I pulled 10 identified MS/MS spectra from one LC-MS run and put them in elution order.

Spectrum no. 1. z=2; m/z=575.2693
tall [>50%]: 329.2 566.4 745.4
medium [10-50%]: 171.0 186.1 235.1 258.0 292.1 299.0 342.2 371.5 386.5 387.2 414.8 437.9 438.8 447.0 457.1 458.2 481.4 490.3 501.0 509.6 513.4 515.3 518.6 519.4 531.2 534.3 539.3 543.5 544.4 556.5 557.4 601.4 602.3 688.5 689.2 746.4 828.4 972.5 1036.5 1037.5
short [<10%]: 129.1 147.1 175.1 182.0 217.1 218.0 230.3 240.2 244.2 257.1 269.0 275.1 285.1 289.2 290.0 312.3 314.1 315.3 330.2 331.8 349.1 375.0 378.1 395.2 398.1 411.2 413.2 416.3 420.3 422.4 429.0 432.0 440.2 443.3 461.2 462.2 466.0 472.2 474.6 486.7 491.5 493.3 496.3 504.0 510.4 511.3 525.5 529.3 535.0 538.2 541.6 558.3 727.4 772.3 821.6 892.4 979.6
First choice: IGSM[+15.9949]GSGTNPGR, 99%
Protein's organism: Ruminiclostridium cellulolyticum
Marked peaks: y1 (175.1) | y3 (329.2) | y4 (443.3) | y6 (601.4) | y7 (688.5) | y8 (745.4) | y9 (892.4) | y9++ (447.0) | y10 (979.6) | y10++ (490.3) | y11 (1036.5) | b2 (171.0) | b5 (462.2) | y3-NH3 (312.3) | y8-H2O (727.4) | b3-H2O (240.2) | b4-H2O (387.2) | b6-H2O (531.2) | a3 (230.3) | p-H2O++ (566.4) | y8 M+1 (746.4) | y11 M+1 (1037.5)

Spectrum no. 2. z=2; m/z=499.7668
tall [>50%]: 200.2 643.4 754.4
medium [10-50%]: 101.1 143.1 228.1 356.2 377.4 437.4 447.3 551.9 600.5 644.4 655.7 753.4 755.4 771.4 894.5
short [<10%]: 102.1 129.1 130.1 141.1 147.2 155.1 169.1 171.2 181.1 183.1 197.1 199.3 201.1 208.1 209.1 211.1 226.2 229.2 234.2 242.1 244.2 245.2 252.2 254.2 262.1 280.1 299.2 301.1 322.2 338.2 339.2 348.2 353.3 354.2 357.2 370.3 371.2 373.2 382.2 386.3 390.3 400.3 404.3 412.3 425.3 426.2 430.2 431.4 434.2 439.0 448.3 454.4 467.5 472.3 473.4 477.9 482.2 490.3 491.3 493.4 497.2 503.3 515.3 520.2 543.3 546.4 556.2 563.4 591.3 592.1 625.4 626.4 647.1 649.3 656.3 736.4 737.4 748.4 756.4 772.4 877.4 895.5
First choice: NIQPVGQDK, 99%
Protein's organism: Ruminiclostridium cellulolyticum
Marked peaks: y1 (147.2) | y2 (262.1) | y3 (390.3) | y4 (447.3) | y5 (546.4) | y6 (643.4) | y7 (771.4) | b2 (228.1) | b3 (356.2) | b7 (737.4) | y1-H2O (129.1) | y2-H2O (244.2) | y2-NH3 (245.2) | y6-H2O (625.4) | y7-H2O (753.4) | y7-NH3 (754.4) | y7-H2O++ (377.4) | b3-H2O (338.2) | b3-NH3 (339.2) | a2 (200.2) | b3 M+1 (357.2) | y4 M+1 (448.3) | y6 M+1 (644.4) | y7-NH3 M+1 (755.4) | y7 M+1 (772.4)

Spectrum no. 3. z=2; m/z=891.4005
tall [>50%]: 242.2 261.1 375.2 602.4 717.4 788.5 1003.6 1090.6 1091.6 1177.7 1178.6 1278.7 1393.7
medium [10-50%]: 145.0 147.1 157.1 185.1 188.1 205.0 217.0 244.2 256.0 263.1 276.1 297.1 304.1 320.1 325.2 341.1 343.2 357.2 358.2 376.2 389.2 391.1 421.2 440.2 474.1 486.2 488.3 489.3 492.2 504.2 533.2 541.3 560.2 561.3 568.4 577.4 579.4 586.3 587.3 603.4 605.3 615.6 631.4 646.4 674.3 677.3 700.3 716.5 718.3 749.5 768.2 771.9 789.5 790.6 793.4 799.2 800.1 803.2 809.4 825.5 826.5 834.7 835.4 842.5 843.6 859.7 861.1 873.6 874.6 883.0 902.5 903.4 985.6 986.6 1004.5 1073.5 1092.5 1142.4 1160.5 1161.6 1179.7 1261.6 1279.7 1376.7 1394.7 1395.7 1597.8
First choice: IAGM[+15.9949]DTSSTNADNLNNK, 99%
Protein's organism: Ruminiclostridium cellulolyticum
Marked peaks: y1 (147.1) | y2 (261.1) | y3 (375.2) | y4 (488.3) | y5 (602.4) | y6 (717.4) | y7 (788.5) | y8 (902.5) | y9 (1003.6) | y10 (1090.6) | y11 (1177.7) | y12 (1278.7) | y13 (1393.7) | y15 (1597.8) | b2 (185.1) | b3 (242.2) | b4 (389.2) | b5 (504.2) | b6 (605.3) | y2-NH3 (244.2) | y3-H2O (357.2) | y3-NH3 (358.2) | y10-NH3 (1073.5) | y12-NH3 (1261.6) | b5-H2O (486.2) | b6-H2O (587.3) | b7-H2O (674.3) | a2 (157.1) | a6 (577.4) | y3 M+1 (376.2) | y5 M+1 (603.4) | y6 M+1 (718.3) | y7 M+1 (789.5) | y8 M+1 (903.4) | y9 M+1 (1004.5) | y10 M+1 (1091.6) | y11 M+1 (1178.6) | y12 M+1 (1279.7) | y13 M+1 (1394.7)

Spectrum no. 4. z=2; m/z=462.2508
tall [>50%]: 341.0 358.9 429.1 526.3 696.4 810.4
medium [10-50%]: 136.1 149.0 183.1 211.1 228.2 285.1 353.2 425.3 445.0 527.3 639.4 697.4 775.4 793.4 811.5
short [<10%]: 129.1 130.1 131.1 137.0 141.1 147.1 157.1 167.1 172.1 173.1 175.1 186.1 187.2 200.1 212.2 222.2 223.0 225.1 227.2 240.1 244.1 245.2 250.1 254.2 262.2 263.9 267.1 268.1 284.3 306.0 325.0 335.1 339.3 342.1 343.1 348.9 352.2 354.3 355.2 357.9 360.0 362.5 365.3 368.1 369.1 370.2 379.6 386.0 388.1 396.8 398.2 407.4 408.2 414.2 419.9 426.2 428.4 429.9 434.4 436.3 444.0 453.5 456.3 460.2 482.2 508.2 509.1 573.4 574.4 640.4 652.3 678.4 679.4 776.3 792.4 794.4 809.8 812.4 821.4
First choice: INGLTYSR, 99%
Protein's organism: Ruminiclostridium cellulolyticum
Marked peaks: y1 (175.1) | y2 (262.2) | y3 (425.3) | y4 (526.3) | y5 (639.4) | y6 (696.4) | y7 (810.4) | b2 (228.2) | b3 (285.1) | b4 (398.2) | y1-H2O (157.1) | y2-H2O (244.1) | y3-NH3 (408.2) | y4-H2O (508.2) | y6-H2O (678.4) | y7-H2O (792.4) | y7-NH3 (793.4) | b2-NH3 (211.1) | b3-H2O (267.1) | immonium Y (136.1) | y3 M+1 (426.2) | y4 M+1 (527.3) | y5 M+1 (640.4) | y6 M+1 (697.4) | y7-NH3 M+1 (794.4) | y7 M+1 (811.5)

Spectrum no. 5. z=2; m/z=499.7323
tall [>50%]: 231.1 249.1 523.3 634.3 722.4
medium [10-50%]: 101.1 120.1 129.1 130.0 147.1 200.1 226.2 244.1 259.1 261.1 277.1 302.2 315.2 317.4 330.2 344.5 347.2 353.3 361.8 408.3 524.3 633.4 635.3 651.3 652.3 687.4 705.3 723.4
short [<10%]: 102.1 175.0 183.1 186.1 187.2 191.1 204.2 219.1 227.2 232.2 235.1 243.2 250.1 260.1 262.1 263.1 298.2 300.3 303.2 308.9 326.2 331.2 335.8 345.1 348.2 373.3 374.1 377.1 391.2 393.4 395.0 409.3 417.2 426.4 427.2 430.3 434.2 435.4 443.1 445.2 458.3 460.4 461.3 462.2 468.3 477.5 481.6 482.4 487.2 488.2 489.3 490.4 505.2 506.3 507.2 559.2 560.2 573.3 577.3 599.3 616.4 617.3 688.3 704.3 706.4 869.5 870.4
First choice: EFAQDFNK, 99%
Protein's organism: Ruminiclostridium cellulolyticum
Marked peaks: y1 (147.1) | y2 (261.1) | y3 (408.3) | y4 (523.3) | y5 (651.3) | y5++ (326.2) | y6 (722.4) | y6++ (361.8) | y7 (869.5) | b2 (277.1) | b3 (348.2) | y1-H2O (129.1) | y2-H2O (243.2) | y2-NH3 (244.1) | y3-NH3 (391.2) | y4-H2O (505.2) | y4-NH3 (506.3) | y5-H2O (633.4) | y5-NH3 (634.3) | y6-H2O (704.3) | y6-NH3 (705.3) | b2-H2O (259.1) | b3-H2O (330.2) | b5-H2O (573.3) | a2 (249.1) | immonium F (120.1) | y3 M+1 (409.3) | y4-NH3 M+1 (507.2) | y4 M+1 (524.3) | y5-NH3 M+1 (635.3) | y5 M+1 (652.3) | y6-NH3 M+1 (706.4) | y6 M+1 (723.4) | y7 M+1 (870.4)

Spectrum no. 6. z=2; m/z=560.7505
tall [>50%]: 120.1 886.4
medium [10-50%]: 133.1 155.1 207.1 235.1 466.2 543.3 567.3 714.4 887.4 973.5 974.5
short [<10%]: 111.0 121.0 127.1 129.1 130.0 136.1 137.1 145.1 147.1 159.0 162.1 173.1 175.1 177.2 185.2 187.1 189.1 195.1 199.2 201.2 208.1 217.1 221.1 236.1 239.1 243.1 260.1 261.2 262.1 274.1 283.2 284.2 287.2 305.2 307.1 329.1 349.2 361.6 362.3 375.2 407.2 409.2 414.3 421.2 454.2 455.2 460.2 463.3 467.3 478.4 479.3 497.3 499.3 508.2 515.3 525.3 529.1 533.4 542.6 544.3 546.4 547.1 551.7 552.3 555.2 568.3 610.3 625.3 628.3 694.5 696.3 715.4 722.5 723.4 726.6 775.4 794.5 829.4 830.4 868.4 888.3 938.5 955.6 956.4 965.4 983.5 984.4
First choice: FSGDFTGFDK, 99%
Protein's organism: Ruminiclostridium cellulolyticum
Marked peaks: y1 (147.1) | y2 (262.1) | y3 (409.2) | y4 (466.2) | y5 (567.3) | y5++ (284.2) | y6 (714.4) | y7 (829.4) | y8 (886.4) | y9 (973.5) | b2 (235.1) | b4 (407.2) | y1-H2O (129.1) | y8-H2O (868.4) | b2-H2O (217.1) | b3-H2O (274.1) | a2 (207.1) | y4 M+1 (467.3) | y5 M+1 (568.3) | y6 M+1 (715.4) | y7 M+1 (830.4) | y8 M+1 (887.4) | y9 M+1 (974.5)

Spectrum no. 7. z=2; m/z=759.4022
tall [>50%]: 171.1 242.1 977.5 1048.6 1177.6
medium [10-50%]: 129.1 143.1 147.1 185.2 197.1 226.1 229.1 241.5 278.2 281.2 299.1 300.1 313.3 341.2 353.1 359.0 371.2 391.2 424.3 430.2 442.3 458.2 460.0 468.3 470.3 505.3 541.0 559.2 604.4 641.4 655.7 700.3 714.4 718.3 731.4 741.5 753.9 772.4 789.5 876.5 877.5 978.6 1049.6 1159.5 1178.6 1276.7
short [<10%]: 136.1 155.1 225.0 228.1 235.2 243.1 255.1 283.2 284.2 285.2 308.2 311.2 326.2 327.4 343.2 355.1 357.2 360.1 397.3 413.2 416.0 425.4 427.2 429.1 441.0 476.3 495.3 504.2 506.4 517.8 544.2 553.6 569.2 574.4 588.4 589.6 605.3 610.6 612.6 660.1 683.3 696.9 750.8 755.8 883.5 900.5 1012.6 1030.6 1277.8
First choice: GLAVEATSANVNIMK, 99%
Protein's organism: Ruminiclostridium cellulolyticum
Marked peaks: y1 (147.1) | y2 (278.2) | y3 (391.2) | y4 (505.3) | y5 (604.4) | y6 (718.3) | y7 (789.5) | y8 (876.5) | y9 (977.5) | y10 (1048.6) | y11 (1177.6) | y12 (1276.7) | b2 (171.1) | b3 (242.1) | b4 (341.2) | b5 (470.3) | y1-H2O (129.1) | y10-H2O (1030.6) | a2 (143.1) | a4 (313.3) | a5 (442.3) | y7-NH3 or a9 (772.4) | y4 M+1 (506.4) | y8 M+1 (877.5) | y9 M+1 (978.6) | y10 M+1 (1049.6) | y11 M+1 (1178.6) | y12 M+1 (1277.8)

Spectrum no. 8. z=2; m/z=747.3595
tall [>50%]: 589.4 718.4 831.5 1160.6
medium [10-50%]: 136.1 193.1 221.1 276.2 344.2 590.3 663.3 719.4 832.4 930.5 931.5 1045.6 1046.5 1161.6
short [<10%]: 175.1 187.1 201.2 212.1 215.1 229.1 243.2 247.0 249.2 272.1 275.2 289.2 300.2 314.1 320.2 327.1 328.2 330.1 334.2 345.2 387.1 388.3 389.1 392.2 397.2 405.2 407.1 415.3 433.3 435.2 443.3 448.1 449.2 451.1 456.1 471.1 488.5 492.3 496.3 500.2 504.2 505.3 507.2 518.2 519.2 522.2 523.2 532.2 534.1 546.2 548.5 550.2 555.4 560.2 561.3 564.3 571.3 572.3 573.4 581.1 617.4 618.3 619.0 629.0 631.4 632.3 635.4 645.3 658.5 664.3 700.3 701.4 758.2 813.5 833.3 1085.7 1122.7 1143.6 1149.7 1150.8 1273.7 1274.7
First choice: GYIDDVIEPSETR, 99%
Protein's organism: Ruminiclostridium cellulolyticum
Marked peaks: y1 (175.1) | y2 (276.2) | y3 (405.2) | y4 (492.3) | y5 (589.4) | y6 (718.4) | y7 (831.5) | y8 (930.5) | y9 (1045.6) | y10 (1160.6) | y11 (1273.7) | b2 (221.1) | b3 (334.2) | b4 (449.2) | b5 (564.3) | b6 (663.3) | y6-H2O (700.3) | y7-H2O (813.5) | y10-NH3 (1143.6) | b5-H2O (546.2) | b6-H2O (645.3) | a2 (193.1) | a6 (635.4) | immonium Y (136.1) | y5 M+1 (590.3) | b6 M+1 (664.3) | y6 M+1 (719.4) | y7 M+1 (832.4) | y8 M+1 (931.5) | y9 M+1 (1046.5) | y10 M+1 (1161.6) | y11 M+1 (1274.7)

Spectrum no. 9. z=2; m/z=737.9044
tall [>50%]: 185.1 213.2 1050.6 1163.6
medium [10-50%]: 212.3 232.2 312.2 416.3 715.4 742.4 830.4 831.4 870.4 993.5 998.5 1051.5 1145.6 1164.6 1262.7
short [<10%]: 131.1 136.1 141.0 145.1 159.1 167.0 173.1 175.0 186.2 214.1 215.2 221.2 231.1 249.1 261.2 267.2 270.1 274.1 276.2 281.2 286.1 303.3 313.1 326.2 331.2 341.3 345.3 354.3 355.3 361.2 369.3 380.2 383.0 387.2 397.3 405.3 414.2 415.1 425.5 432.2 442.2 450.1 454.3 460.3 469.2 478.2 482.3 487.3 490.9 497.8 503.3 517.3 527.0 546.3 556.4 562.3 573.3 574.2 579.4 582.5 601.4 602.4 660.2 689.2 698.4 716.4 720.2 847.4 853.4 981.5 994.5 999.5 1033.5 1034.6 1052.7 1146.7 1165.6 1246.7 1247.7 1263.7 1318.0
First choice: VLVLGYDNNAALGR, 99%
Protein's organism: Ruminiclostridium cellulolyticum
Marked peaks: y1 (175.0) | y2 (232.2) | y3 (345.3) | y4 (416.3) | y5 (487.3) | y6 (601.4) | y7 (715.4) | y8 (830.4) | y9 (993.5) | y10 (1050.6) | y11 (1163.6) | y12 (1262.7) | b2 (213.2) | b3 (312.2) | b5 (482.3) | y7-NH3 (698.4) | y10-NH3 (1033.5) | y11-H2O (1145.6) | b7-H2O (742.4) | a2 (185.1) | a4 (397.3) | immonium Y (136.1) | y6 M+1 (602.4) | y7 M+1 (716.4) | y8 M+1 (831.4) | y9 M+1 (994.5) | y10-NH3 M+1 (1034.6) | y10 M+1 (1051.5) | y11-H2O M+1 (1146.7) | y11 M+1 (1164.6) | y12 M+1 (1263.7)

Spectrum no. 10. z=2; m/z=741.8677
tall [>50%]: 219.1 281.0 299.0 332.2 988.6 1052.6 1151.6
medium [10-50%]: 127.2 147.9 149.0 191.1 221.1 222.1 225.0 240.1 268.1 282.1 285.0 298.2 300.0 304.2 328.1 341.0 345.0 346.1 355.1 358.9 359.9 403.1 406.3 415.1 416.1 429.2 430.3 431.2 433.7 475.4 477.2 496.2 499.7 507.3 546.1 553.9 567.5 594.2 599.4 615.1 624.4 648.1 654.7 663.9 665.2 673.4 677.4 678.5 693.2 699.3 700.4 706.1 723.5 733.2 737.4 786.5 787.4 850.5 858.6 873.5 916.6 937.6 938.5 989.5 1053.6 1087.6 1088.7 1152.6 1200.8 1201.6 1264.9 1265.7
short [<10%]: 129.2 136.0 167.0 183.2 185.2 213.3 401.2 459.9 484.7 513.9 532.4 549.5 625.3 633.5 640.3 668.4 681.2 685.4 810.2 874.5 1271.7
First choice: M[+15.9949]ALVDSILM[+15.9949]ASGSR, 99%
Protein's organism: Ruminiclostridium cellulolyticum
Marked peaks: y4 (406.3) | y5 (477.2) | y6 (624.4) | y7 (737.4) | y8 (850.5) | y9 (937.6) | y10 (1052.6) | y11 (1151.6) | y13++ (668.4) | b2 (219.1) | b3 (332.2) | b4 (431.2) | b9-H2O (988.6) | a2 (191.1) | a3 (304.2) | p-H2O++ (733.2) | y9 M+1 (938.5) | b9-H2O M+1 (989.5) | y10 M+1 (1053.6) | y11 M+1 (1152.6)

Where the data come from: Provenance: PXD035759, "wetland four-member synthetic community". Recorded for this sample: organism: Ruminiclostridium cellulolyticum + Desulfovibrio vulgaris + Methanospirillum hungatei + Methanosaeta concilii; strain: H10 + Hildenborough + JF-1 + GP6; material: cells (quad-culture cell pellet); medium: modified VM medium with 10 g/L cellulose. The enzyme used for digestion was trypsin. Acquisition: HCD on LTQ Orbitrap Elite. Fragments were measured at unit resolution, so match them within 0.5 m/z.